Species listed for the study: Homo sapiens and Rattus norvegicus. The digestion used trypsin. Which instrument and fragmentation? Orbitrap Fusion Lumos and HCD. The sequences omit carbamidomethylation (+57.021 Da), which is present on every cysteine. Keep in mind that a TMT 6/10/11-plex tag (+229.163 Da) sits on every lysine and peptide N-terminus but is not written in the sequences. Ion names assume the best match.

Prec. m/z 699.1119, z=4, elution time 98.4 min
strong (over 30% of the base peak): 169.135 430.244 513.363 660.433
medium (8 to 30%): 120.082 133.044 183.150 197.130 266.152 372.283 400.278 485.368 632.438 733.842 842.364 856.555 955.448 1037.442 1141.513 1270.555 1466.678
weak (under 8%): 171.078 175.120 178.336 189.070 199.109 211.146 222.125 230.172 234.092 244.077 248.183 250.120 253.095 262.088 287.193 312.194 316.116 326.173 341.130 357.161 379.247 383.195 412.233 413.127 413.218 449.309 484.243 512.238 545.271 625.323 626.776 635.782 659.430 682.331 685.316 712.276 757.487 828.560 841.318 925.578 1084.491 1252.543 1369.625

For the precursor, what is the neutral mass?
Neutral mass: 2792.418 Da; formula: (m/z − 1.00728) × 4.

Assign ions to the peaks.
175.120 (y1 +R), 430.244 (y4 +PAS), 545.271 (y5 +D), 682.331 (y6 +H), 842.364 (y7 +C), 955.448 (y8 +L), 1084.491 (y9 +E), 1141.513 (y10 +G), 1270.555 (y11 +E), 635.782 (y11^2+), 1369.625 (y12 +V), 685.316 (y12^2+), 1466.678 (y13 +P), 733.842 (y13^2+), 287.193 (b1 +G), 400.278 (b2 +L), 513.363 (b3 +L), 660.433 (b4 +F), 757.487 (b5 +P), 856.555 (b6 +V), 412.233 (y4-H2O), 413.218 (y4-NH3), 1252.543 (y11-H2O), 626.776 (y11-H2O^2+), 372.283 (a2), 485.368 (a3), 632.438 (a4), 828.560 (a6), 169.135 (PV-CO internal), 183.150 (PL-CO internal), 197.130 (PV internal), 199.109 (TP internal), 211.146 (PL internal), 234.092 (CT-CO internal), 244.077 (CT-H2O internal), 253.095 (HD internal), 262.088 (CT internal), 312.194 (TPL internal), 316.116 (EGE internal), 326.173 (PVE internal), 357.161 (PVC internal), 383.195 (PVEG internal), 413.127 (CHD internal), 512.238 (PVEGE internal), 625.323 (PVEGEL internal), 120.082 (immonium F), 133.044 (immonium C(cam)), 230.172 (whole tag)

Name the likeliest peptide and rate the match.
GLLFPVCTPLPVEGELCHDPASR
Probability: 99%

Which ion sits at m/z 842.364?
At m/z 842.364 the ion is y7, which denotes the last 7 residues (CHDPASR), charge 1+.